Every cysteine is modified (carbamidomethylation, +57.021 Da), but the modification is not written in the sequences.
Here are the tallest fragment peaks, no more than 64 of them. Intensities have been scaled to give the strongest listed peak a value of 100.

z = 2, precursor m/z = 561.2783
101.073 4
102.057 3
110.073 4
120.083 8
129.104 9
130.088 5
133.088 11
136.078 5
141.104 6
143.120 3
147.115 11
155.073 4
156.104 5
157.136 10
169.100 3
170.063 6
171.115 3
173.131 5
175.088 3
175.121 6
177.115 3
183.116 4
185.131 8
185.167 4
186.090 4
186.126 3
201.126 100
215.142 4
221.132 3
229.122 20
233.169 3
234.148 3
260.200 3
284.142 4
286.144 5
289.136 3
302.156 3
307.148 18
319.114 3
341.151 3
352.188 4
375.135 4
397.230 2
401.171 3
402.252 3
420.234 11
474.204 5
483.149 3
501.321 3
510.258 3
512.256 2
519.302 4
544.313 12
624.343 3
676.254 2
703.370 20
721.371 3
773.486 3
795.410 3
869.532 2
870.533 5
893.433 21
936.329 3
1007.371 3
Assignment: DIGDW(ox)VICK
Confidence in the match: very likely
Chemical formula: C49H76N12O16S; Precursor mass error: +17.6 ppm; Intensity explained: 52%; Bond coverage: 7 of 8; Species: Brochothrix thermosphacta; Order not fixed by the main ion series: D1-I2
Peak identities: 147.115 y1 | 307.148 y2 | 420.234 y3 | 519.302 y4 | 893.433 y7 | 229.122 b2 | 286.144 b3 | 401.171 b4 | 129.104 y1-H2O | 130.088 y1-NH3 | 289.136 y2-H2O | 201.126 a2 | 143.120 int. IG-CO | 171.115 int. IG | 302.156 int. W(ox)V | 375.135 int. GDW(ox) | 474.204 int. GDW(ox)V

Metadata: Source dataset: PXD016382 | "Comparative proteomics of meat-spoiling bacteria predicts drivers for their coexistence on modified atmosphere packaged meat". Conditions of this sample: material: bacterial cells; medium: meat simulation medium; time: exponential growth phase. The peptides come from proteins digested with trypsin. The instrument was Q Exactive HF-X, and the fragmentation method was HCD.